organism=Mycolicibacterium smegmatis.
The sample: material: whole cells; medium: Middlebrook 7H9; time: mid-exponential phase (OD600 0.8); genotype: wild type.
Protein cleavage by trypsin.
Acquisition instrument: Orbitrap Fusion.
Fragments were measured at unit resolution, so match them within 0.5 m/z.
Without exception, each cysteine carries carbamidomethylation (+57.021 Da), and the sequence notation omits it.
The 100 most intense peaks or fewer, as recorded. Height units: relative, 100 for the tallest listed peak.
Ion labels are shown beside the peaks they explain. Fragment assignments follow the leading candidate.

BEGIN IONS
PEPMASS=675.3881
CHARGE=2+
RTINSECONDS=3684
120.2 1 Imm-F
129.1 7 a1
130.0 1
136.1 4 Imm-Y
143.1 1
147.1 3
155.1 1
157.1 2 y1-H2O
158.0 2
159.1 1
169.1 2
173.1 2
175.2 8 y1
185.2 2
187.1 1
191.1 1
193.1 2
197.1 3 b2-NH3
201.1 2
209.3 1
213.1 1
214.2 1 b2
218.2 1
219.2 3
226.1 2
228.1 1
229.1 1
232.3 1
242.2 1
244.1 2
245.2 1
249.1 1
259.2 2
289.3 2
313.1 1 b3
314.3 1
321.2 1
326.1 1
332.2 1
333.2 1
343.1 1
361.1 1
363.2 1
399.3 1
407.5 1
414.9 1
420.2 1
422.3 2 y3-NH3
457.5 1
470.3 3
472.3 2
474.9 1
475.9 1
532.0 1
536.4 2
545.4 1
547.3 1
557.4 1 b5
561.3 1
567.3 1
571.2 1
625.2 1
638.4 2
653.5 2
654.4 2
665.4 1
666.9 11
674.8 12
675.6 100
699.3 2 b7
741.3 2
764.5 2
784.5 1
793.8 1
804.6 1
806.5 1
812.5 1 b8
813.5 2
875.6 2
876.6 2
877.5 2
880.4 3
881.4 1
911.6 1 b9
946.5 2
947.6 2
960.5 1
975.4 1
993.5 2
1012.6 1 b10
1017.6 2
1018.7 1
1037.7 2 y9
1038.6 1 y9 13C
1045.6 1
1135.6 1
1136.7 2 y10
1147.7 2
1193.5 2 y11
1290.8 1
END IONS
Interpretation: RGVPFAALVTYR
Estimated probability: 0.99
Competing matches: nothing close
Modifications: none
Chemical formula: C63H100N18O15
Monoisotopic mass: 1348.7616 Da
Error: +0.1 ppm
Cleavages seen: 9 of 11
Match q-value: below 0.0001
Order not shown by the fragments: P4-F5